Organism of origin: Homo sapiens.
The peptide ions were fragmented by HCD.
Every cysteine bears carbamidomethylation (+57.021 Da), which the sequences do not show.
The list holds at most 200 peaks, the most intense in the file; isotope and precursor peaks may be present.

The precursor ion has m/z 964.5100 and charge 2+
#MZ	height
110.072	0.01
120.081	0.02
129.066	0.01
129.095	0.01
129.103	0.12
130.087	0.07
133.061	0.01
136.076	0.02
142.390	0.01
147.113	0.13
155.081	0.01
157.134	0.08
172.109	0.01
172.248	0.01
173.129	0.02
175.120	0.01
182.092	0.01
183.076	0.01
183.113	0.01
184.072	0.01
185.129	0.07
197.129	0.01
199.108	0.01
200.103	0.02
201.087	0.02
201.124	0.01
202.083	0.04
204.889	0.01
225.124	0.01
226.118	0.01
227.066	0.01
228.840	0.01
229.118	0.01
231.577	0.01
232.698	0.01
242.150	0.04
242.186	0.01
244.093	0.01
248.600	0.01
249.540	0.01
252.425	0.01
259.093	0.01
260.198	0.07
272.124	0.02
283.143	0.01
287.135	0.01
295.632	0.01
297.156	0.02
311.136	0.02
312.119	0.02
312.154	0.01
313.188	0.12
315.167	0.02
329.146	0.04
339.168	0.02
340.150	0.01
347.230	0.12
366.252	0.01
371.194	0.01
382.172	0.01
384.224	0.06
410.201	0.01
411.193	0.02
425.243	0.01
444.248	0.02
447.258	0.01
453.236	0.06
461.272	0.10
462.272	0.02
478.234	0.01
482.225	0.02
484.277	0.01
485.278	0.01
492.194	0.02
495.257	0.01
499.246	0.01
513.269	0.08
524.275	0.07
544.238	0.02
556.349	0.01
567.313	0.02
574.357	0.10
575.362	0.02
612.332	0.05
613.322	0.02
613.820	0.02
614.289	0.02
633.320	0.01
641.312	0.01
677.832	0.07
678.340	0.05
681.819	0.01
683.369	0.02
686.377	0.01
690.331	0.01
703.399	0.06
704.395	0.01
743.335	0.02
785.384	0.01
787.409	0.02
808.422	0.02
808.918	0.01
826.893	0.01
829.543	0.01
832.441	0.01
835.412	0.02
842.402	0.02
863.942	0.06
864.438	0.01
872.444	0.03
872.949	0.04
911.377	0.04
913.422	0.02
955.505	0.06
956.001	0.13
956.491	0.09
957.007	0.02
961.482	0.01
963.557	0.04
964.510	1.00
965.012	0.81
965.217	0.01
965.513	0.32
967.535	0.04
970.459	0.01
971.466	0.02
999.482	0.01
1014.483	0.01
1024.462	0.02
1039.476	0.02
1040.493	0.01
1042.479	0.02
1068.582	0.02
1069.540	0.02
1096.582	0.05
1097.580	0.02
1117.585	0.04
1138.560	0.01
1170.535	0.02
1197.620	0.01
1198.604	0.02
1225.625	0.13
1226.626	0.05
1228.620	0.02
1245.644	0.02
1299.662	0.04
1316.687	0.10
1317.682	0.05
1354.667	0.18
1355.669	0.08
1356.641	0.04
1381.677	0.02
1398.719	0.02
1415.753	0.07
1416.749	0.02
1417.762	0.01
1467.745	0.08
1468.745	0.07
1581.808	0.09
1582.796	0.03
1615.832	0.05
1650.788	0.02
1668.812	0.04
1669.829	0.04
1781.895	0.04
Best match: ALQAEVAQREEELNSLK, 99%
PTMs: none
Calculated monoisotopic mass: 1927.0011 Da
Cleavages seen: 15 of 16
Protein: Adenylyltransferase and sulfurtransferase MOCS3 (MOCS3, O95396)
Position in protein: 9-25
Precursor neutral mass: 1927.005 Da
Assigned peaks:
964.51	prec(2+)
965.01	prec(2+) 13C
965.51	prec(2+) 13C2
1354.67	b12
956.00	prec-NH3(2+)
1225.63	b11
147.11	y1
347.23	y3
313.19	b3
129.10	y1-H2O
1316.69	y11
461.27	y4
574.36	y5
1581.81	b14
1355.67	b12 13C
1467.75	b13
157.13	a2
513.27	b5
130.09	y1-NH3
1468.75	b13 13C
260.20	y2
677.83	b12(2+)
185.13	b2
1415.75	y12
703.40	y6
384.22	b4
863.94	y15-NH3(2+)
955.51	prec-H2O(2+)
678.34	b12(2+) 13C
1226.63	b11 13C
1615.83	y14
1096.58	b10
612.33	b6
1317.68	y11 13C
329.15	internal QAE
967.54	b9
1781.90	b16
242.15	internal LQ
1668.81	b15
872.95	y15(2+) 13C
1299.66	y11-NH3
1669.83	b15 13C
202.08	internal NS
1117.59	y9
872.44	y15(2+)
200.10	internal QA
808.42	y14(2+)
1068.58	a10
1398.72	y12-NH3
315.17	internal LNS
683.37	b7
297.16	internal LNS-H2O
444.25	y4-NH3
201.09	internal AE
311.14	internal QAE-H2O
575.36	y5 13C
1416.75	y12 13C
1228.62	y10-NH3
1245.64	y10
1097.58	b10 13C
544.24	internal REEE
173.13	internal SL-CO
462.27	y4 13C
686.38	y6-NH3
1417.76	y12 13C2
1197.62	a11
808.92	y14(2+) 13C
832.44	y7
864.44	y15-NH3(2+) 13C
495.26	b5-H2O
371.19	internal AEVA
242.19	y2-H2O
961.48	y8
259.09	internal EE
201.12	internal SL
556.35	y5-H2O
229.12	internal EV
484.28	b9(2+)
183.11	internal SL-H2O
184.07	internal NS-H2O
183.08	internal AE-H2O
172.11	internal QA-CO